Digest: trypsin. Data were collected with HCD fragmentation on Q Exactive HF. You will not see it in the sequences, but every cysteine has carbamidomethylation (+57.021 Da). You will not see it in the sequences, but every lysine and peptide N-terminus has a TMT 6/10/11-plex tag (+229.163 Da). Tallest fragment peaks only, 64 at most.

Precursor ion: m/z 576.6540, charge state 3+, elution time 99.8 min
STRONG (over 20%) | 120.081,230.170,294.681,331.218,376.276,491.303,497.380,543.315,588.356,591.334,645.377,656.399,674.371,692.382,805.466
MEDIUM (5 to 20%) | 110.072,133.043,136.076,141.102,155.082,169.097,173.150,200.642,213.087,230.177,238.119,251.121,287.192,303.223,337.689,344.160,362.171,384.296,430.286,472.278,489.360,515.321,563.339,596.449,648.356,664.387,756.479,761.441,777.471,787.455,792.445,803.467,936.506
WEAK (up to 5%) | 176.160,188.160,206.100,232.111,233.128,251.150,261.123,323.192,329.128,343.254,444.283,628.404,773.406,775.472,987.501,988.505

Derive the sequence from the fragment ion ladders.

Neutral precursor mass: 1726.940 Da, from m/z 576.6540 at charge 3+.

y series read C-terminus first; origin at water plus a proton (19.018):
y1 376.276: +357.258 = K(+229.16)
y2 491.303: +115.027 = D
y3 588.356: +97.053 = P
y4 645.377: +57.021 = G
y5 792.445: +147.068 = F
Final y -> MH+: 935.50 = a gap, not read here

The b series goes from the N-terminus, and its starting value is a proton (1.007):
b1 331.218: +330.211 = T with the terminal +229.16
b3 591.334: +260.116 = a gap consistent with L/I + M(+15.99), or P + Y
b4 692.382: +101.048 = T
b5 805.466: +113.084 = L/I
b6 936.506: +131.040 = M

What the steps support is T{260.116}TLMFGPDK; they leave the rest open. Each L may be isoleucine.

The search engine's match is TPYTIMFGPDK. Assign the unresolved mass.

260.116 Da is PY, whose residues add up to 260.116.
Peptide mass: 1726.937 Da (calculated).

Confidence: very high
Assignments:
F immonium: 120.08
Y immonium: 136.08
GP internal: 155.08
PD internal: 213.09
cleaved tag: 230.17
PY-CO internal: 233.13
PY internal: 261.12
y3++: 294.68
a1: 303.22
y4++: 323.19
b1: 331.22
PYT-H2O internal: 344.16
PYT internal: 362.17
y1: 376.28
y2: 491.30
a3: 563.34
y3: 588.36
b3: 591.33
y4: 645.38
a4: 664.39
b4-H2O: 674.37
b4: 692.38
a5: 777.47
b5-H2O: 787.46
y5: 792.45
b5: 805.47
b6: 936.51